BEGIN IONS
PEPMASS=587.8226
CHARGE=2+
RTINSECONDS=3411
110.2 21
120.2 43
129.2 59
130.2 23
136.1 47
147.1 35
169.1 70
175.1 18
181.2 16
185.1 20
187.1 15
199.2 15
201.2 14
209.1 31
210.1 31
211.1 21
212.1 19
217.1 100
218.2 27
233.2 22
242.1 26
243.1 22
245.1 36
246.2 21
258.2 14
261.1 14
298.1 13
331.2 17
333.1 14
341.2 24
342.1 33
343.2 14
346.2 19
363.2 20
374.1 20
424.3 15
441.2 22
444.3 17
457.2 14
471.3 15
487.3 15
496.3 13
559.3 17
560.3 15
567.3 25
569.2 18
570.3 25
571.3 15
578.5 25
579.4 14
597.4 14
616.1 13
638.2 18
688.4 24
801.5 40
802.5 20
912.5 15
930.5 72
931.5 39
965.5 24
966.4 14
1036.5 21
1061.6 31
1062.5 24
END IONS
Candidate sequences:
- IMELQ[+0.9840]DILAK: 98%
Formula: C52H91N11O17S; Calculated monoisotopic mass: 1173.6315 Da; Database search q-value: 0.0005; Order not fixed by the main ion series: none
Interpreted peaks:
y_1-H2O	129.2
y_1	147.1
a_2	217.1
y_2	218.2
b_2	245.1
y_3	331.2
a_3	346.2
b_3	374.1
y_4	444.3
b_4	487.3
y_5	559.3
y_6	688.4
y_7	801.5
y_7 13C	802.5
y_8-H2O	912.5
y_8	930.5
y_8 13C	931.5
y_9	1061.6
y_9 13C	1062.5

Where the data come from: Species: Homo sapiens. Protein cleavage by trypsin. Acquisition: HCD on Orbitrap Fusion Lumos. Low-resolution MS/MS; allow 0.5 m/z on fragment masses.